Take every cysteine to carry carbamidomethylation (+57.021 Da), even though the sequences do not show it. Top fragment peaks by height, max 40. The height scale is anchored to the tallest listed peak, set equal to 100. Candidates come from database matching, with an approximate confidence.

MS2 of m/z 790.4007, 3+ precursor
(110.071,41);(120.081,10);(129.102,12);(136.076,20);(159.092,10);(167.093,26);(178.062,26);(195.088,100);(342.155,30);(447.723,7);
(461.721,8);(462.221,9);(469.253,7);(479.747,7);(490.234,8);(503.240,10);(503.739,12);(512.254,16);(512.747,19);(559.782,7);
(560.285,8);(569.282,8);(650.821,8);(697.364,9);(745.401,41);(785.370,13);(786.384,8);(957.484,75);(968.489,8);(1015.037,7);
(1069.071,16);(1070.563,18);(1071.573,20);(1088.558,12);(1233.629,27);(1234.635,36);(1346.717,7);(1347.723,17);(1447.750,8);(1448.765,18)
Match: GHFLSGWHTIYLPDCRPLTV, strong
Modified residues: only the fixed ones
Calculated mass: 2368.1787 Da
Error: +0.7 ppm
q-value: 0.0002
Protein: Ficolin-2 (FCN2, Q15485)
Taxon: Homo sapiens
Cleavage: one end was not made by the enzyme
Order not shown by the fragments: G1-H2, L4-W7, P13-D14, C15-V20
What each peak is: 110.071 H immonium | 120.081 F immonium | 136.076 Y immonium | 159.092 W immonium | 167.093 a2 | 195.088 b2 | 342.155 b3 | 461.721 b8++ | 462.221 b8++ iso1 | 503.240 b9-H2O++ | 503.739 b9-H2O++ iso1 | 559.782 b10-H2O++ | 560.285 b10-H2O++ iso1 | 745.401 y6 | 785.370 b7 | 957.484 y8 | 1070.563 y9 | 1071.573 y9 iso1 | 1233.629 y10 | 1234.635 y10 iso1 | 1346.717 y11 | 1447.750 y12

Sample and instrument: The sample comes from Homo sapiens. Conditions of this sample: material: hemodialysis membrane eluate; clinical group: end stage renal disease; treatment: hemodialysis; extract: chaotropic buffer elution; time: day 5; method: Orbitrap Exploris 480 with FAIMS. Peptides were produced with trypsin as the protease. How were the ions fragmented? By HCD.